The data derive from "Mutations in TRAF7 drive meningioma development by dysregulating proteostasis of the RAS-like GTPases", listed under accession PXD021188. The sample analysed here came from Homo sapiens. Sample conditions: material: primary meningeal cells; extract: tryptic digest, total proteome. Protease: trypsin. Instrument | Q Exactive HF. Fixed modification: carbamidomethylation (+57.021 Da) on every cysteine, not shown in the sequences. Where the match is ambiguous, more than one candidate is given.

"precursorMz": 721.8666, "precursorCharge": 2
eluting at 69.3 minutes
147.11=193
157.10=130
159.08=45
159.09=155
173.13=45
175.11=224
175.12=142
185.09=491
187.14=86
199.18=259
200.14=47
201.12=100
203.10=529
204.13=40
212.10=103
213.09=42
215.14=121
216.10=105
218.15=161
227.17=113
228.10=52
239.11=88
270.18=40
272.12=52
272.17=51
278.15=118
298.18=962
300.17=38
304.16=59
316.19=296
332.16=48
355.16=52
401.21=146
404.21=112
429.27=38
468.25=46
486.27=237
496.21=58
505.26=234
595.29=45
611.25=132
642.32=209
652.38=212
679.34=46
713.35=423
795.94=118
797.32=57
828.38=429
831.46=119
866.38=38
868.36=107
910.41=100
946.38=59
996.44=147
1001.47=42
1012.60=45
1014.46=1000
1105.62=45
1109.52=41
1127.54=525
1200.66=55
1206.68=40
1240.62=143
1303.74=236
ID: TTIIWDAHTGEAK [0.99]
Formula: C64H99N17O21 | Calculated monoisotopic mass: 1441.7201 Da | Mass error: -1.0 ppm | Share of listed intensity explained: 70% | Bond coverage: 10 of 12 | Order not shown by the fragments: G10-E11
Fragment ions:
147.11,y1
159.08,internal TG
159.09,imm. W
175.11,a2
185.09,b2-H2O
187.14,internal TI-CO
199.18,internal II-CO
200.14,y2-H2O
201.12,y2-NH3
203.10,b2
215.14,internal TI
218.15,y2
227.17,internal II
239.11,internal HT
298.18,b3-H2O
300.17,internal IW
316.19,b3
404.21,y4
429.27,b4
505.26,y5
642.32,y6
713.35,y7
828.38,y8
996.44,y9-H2O
1014.46,y9
1127.54,y10
1240.62,y11